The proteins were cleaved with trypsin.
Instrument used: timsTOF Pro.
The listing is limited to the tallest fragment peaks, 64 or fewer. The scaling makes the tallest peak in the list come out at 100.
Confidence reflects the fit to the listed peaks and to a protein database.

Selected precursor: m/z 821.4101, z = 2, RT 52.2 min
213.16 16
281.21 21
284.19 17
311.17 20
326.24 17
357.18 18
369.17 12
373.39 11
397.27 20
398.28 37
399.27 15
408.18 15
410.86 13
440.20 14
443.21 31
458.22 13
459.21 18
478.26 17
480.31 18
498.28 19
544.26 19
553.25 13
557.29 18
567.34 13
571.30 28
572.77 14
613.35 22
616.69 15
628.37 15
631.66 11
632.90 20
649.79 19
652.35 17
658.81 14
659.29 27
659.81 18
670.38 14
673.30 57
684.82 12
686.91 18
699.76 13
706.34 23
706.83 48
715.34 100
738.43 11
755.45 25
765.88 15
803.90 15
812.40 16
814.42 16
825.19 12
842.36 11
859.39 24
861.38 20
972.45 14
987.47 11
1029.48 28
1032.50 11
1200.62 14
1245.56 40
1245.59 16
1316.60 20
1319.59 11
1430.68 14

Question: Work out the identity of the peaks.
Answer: y3 = 443.21, y4 = 544.26, y5 = 673.30, y6 = 859.39, y7 = 972.45, y8 = 1029.48, y9^2 = 572.77, y10 = 1245.56, y11 = 1316.60, y11^2 = 658.81, y12^2 = 715.34, b2 = 213.16, b3 = 326.24, b4 = 397.27, b6 = 613.35, b7 = 670.38, y6-17 = 842.36, y11-18^2 = 649.79, y12-18^2 = 706.34, y12-17^2 = 706.83, b5-18 = 480.31, b7-18 = 652.35, parent-18^2 = 812.40, int VLA = 284.19

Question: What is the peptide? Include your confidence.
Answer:
1. LVLATDGLWETMHR 99%

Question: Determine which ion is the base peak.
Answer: At m/z 715.34: y12^2, corresponding to the last 12 residues (LATDGLWETMHR), charge 2+.